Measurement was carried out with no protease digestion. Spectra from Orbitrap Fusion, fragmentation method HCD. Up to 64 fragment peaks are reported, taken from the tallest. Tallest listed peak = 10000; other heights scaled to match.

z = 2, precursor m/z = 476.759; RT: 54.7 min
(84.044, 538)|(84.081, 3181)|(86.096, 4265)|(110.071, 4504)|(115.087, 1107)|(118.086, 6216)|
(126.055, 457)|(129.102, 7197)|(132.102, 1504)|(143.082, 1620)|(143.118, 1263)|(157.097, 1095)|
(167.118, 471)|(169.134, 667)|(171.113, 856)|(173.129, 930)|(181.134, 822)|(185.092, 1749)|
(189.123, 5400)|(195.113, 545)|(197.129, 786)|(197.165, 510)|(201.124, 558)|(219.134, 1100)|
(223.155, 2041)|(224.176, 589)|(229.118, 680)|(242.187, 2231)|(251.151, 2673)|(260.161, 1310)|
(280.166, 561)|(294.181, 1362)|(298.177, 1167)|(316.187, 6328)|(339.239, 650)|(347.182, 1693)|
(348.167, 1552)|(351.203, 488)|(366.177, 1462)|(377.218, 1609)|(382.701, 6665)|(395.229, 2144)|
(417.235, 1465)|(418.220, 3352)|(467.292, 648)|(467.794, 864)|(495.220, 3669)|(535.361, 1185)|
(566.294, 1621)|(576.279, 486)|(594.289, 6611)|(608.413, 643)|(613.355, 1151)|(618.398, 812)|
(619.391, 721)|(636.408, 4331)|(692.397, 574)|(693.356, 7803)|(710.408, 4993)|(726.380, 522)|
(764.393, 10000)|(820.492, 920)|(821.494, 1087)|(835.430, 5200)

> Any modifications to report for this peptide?
No reportable modification.

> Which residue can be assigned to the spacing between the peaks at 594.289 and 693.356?
Spacing 99.067 -> valine (V), residue mass 99.068.

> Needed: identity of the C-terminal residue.
V (valine).

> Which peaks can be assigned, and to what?
764.393,b7
693.356,b6
382.701,b7++
594.289,b5
118.086,y1
189.123,y2
835.430,b8
110.071,immonium H
86.096,immonium L/I
495.220,b4
418.220,b8++
251.151,b2
223.155,a2
347.182,b6++
566.294,a5
143.082,internal-AA
348.167,b3-H2O
366.177,b3
260.161,y3
115.087,internal-AA-CO
171.113,y2-H2O
229.118,internal-LD
201.124,internal-LD-CO
84.044,immonium E-H2O
576.279,b5-H2O

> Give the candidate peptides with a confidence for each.
HLDEVVAAV
P(correct): 0.99
Probably mixed in: KIPPVTPSI/2 at m/z 476.30, with y1 132.102, y2 219.134, b2 242.187, y3 316.187, b3 339.239, y4 417.235, b5 535.361, y6 613.355, b6 636.408, y7 710.408, b8 820.492